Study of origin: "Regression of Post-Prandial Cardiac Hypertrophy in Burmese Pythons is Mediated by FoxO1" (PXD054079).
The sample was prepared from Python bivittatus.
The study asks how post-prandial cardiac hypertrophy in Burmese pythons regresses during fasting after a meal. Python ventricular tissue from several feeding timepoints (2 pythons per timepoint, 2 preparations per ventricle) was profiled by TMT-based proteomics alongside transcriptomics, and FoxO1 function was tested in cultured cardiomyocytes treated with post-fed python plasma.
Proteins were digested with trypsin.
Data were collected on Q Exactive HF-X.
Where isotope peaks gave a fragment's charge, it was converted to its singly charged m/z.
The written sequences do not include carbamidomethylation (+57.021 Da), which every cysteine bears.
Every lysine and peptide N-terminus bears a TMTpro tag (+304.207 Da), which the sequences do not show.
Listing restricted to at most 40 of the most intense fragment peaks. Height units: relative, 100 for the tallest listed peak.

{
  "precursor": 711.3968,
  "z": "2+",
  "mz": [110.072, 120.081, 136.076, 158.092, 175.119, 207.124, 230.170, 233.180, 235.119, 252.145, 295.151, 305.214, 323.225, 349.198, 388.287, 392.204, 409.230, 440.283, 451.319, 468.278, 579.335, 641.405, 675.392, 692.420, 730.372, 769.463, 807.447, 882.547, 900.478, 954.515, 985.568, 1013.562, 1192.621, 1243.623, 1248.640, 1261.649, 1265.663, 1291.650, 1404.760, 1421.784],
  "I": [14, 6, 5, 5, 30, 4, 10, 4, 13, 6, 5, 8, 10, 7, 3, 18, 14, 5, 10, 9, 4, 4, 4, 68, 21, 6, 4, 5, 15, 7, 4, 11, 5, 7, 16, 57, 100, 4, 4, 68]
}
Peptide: YFDLGLPHR
Match confidence: 99%
Molecular formula: C61[13C]7H101N15[15N]2O16 | Matched intensity: 57% | Backbone bonds with an ion: 7 of 8 | Organism: Python bivittatus | Neutral mass: 1420.779 Da | Order not fixed by the main ion series: P7-H8
Fragment assignments: 110.072 immonium H, 120.081 immonium F, 136.076 immonium Y, 158.092 y1-NH3, 175.119 y1, 207.124 internal PH-CO, 235.119 internal PH, 295.151 y2-NH3, 305.214 whole tag, 392.204 y3-NH3, 409.230 y3, 440.283 a1, 468.278 b1, 579.335 y5, 675.392 y6-NH3, 692.420 y6, 730.372 b3, 807.447 y7, 900.478 b5, 954.515 y8, 985.568 a6, 1013.562 b6, 1421.784 parent